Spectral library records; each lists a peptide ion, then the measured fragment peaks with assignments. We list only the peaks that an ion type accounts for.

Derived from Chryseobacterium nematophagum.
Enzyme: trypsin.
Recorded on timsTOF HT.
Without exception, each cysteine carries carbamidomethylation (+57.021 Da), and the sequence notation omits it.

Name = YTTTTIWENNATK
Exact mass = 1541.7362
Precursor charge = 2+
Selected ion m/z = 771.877
m/z	Intensity	assignment
237.1248	3	a2
247.1077	2	b2-18
248.1594	2	y2
265.1186	5	b2
319.1993	2	y3
348.1559	9	b3-18
366.1684	2	b3
433.2440	2	y4
449.2043	5	b4-18
467.2149	3	b4
547.2842	14	y5
550.2523	14	b5-18
568.2613	4	b5
653.3518	2	a6
658.3201	2	y6-18
663.3371	7	b6-18
676.3282	28	y6
681.3462	4	b6
762.8715	3	p-18^2
844.3962	4	y7-18
845.3730	4	y7-17
849.4141	2	b7-18
862.4091	100	y7
975.4913	39	y8
1059.5176	3	y9-17
1076.5422	34	y9
1177.5864	17	y10
1260.6202	10	y11-18
1278.6326	22	y11
1379.6858	2	y12
1542.7494	16	p
//
Probability: 0.99

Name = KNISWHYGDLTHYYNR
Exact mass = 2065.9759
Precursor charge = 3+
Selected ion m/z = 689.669
m/z	Intensity	assignment
452.2265	3	y3
541.2534	2	y8^2
615.2888	10	y4
629.3453	1	b5
658.3224	2	b11^2
683.6633	1	p-18^3
718.3470	1	b12-17^2
726.8558	3	b12^2
738.4093	3	a6
752.3508	9	y5
766.4002	5	b6
853.3946	4	y6
929.4592	2	b7
966.4724	4	y7
1081.5051	3	y8
1101.5135	3	b9
1138.5280	7	y9
1214.5887	2	b10
1301.5920	10	y10
1315.6439	3	b11
1420.6315	2	y11-18
1438.6541	15	y11
1607.7059	1	y12-17
1615.7649	2	b13
1624.7310	4	y12
1693.7484	1	y13-18
1711.7635	15	y13
1824.8499	10	y14
1938.8910	16	y15
2066.9873	100	p
//
Probability: 0.99

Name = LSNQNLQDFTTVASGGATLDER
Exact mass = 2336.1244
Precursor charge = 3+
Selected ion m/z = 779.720
m/z	Intensity	assignment
304.1619	9	y2
419.1871	7	y3
443.2234	10	b4
532.2742	10	y4
557.2690	11	b5
653.3281	9	b6-17
670.3527	19	b6
704.3572	14	y6
761.3794	47	y7
798.4100	8	b7
818.4001	83	y8
887.4226	7	y9-18
905.4345	100	y9
913.4382	24	b8
976.4702	78	y10
1060.5082	17	b9
1075.5439	10	y11
1143.5413	15	b10-18
1161.5609	7	b10
1176.5931	6	y12
1244.5938	48	b11-18
1343.6682	10	b12-18
//
Probability: 0.99